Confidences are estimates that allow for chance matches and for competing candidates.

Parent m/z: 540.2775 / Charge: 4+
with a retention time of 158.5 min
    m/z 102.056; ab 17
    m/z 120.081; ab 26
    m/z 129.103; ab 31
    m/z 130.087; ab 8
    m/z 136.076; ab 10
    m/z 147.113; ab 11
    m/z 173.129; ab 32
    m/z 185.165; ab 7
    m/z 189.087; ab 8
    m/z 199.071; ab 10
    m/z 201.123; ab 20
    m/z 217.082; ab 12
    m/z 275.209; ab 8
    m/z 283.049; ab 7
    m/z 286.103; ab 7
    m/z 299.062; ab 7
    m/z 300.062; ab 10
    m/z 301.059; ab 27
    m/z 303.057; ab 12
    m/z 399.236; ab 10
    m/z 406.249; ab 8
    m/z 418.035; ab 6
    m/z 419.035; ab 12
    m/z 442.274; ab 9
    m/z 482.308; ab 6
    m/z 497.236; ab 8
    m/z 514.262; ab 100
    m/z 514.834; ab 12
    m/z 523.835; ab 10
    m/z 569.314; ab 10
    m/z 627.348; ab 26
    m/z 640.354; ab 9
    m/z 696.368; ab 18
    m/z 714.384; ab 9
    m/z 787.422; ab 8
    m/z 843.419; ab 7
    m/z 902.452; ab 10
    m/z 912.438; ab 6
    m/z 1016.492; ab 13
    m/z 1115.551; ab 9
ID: RLEDLSESIVNDFAYMKK (very high, 99%)
Modified residues: none | Formula: C95H152N24O31S | Monoisotopic mass: 2157.0776 Da | Error: +1.5 ppm | Intensity explained: 77% | Bonds covered: 14 of 17 | Protein's organism: Homo sapiens | Observed mass: 2157.081 Da
Peak labels: 514.262 b4 | 173.129 int. LS-CO | 129.103 y1-H2O | 120.081 imm F | 627.348 b5 | 201.123 int. LS | 696.368 b6-H2O | 102.056 imm E | 1016.492 y8 | 217.082 int. SE | 147.113 y1 | 569.314 y4 | 399.236 b3 | 136.076 imm Y | 902.452 y7 | 199.071 int. SE-H2O | 640.354 y5 | 714.384 b6 | 1115.551 y9 | 130.087 y1-NH3 | 275.209 y2 | 497.236 b4-NH3 | 787.422 y6 | 189.087 int. SE-CO | 406.249 y3 | 843.419 b7 | 912.438 b8-H2O

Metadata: The biological source of the sample is Homo sapiens. Sample details: strain: HUVEC (primary human umbilical vein endothelial cells); material: endothelial cells; treatment: interleukin 1-beta; extract: cytoplasmic fraction; method: Q Exactive, data-dependent acquisition, label-free. Digestion: trypsin. Ions fragmented via HCD.